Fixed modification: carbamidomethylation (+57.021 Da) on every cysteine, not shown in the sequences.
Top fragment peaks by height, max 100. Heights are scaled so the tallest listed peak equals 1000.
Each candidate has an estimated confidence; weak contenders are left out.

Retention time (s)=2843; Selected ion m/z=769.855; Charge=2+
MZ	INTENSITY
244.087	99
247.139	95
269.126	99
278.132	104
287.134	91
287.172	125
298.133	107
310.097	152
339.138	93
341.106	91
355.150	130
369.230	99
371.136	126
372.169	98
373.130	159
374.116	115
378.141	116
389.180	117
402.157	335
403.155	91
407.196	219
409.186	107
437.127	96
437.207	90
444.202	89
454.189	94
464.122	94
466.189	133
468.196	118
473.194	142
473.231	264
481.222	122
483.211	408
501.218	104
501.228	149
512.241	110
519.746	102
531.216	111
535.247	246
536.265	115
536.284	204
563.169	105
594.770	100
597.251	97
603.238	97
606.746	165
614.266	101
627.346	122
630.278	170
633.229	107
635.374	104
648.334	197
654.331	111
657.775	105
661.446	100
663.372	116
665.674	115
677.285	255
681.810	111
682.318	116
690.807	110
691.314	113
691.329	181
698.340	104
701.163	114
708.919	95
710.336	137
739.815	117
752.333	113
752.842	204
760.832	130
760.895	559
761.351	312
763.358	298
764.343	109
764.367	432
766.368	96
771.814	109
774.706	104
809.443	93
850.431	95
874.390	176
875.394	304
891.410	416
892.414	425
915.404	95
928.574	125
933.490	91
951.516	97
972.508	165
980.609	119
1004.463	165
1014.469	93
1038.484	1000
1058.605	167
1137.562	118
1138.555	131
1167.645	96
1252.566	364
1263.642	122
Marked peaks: 269.126: b3-H2O, 287.134: b3, 389.180: y3-H2O, 402.157: b4, 407.196: y3, 437.207: y7-H2O²⁺, 444.202: int TQDV, 473.231: a5, 483.211: b5-H2O, 501.228: b5, 519.746: y8²⁺, 535.247: y4, 630.278: b6-H2O, 648.334: y5, 681.810: y11-H2O²⁺, 682.318: y11-NH3²⁺, 761.351: parent-NH3²⁺, 763.358: y6, 874.390: y7-NH3, 891.410: y7, 892.414: y7 13C, 1004.463: b9, 1038.484: y8, 1137.562: y9, 1138.555: y9 13C, 1252.566: y10
Peptide call: GTQDVFQDIQEMK
Chance of being right: 0.99
Alternative assignments: none in contention
Molecular formula: C65H103N17O24S | Monoisotopic mass: 1537.7083 Da | Share of listed intensity explained: 39% | Bond coverage: 8 of 12 | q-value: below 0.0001 | Precursor neutral mass: 1537.695 Da | Termini: one end was not made by the enzyme

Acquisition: Sample conditions: organism: Macaca fascicularis; material: sperm. Peptides were produced with trypsin as the protease. The data come from timsTOF Pro.